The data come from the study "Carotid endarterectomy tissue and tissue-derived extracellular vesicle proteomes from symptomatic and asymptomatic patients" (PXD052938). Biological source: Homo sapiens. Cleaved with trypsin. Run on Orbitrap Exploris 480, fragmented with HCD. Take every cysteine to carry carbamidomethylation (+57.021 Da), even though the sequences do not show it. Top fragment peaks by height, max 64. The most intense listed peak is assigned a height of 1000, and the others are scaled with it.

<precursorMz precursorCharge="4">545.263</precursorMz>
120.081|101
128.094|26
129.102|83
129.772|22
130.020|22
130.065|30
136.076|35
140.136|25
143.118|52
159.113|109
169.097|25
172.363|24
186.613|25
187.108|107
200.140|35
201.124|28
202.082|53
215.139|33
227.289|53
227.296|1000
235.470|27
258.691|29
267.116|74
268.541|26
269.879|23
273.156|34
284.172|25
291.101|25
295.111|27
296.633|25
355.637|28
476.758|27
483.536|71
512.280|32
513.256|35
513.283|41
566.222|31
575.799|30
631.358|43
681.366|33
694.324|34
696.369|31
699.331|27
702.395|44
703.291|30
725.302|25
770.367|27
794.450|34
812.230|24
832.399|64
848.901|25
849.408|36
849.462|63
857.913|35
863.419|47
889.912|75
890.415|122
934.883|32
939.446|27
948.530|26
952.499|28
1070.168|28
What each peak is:
y2 +HK: 284.172
y5 +SLF: 631.358
y6 +A: 702.395
y7 +F: 849.462
y8 +V: 948.530
y14++: 832.399
y15++ +D: 889.912
y16++ +V: 939.446
b2 +VS: 187.108
y1-H2O: 129.102
y15-CH4SO++: 857.913
b2-H2O: 169.097
a2: 159.113
internal SGG: 202.082
imm(F): 120.081
y15++ iso1: 890.415
Rank 1: VSGGVDM(ox)SSHQEVFASLFHK [highly likely]
Formula: C95H144N26O31S
Backbone bonds with an ion: 9 of 19
From protein: Inverted formin-2 (INF2, Q27J81)
Protein positions: 262-281
Measured neutral mass: 2177.023 Da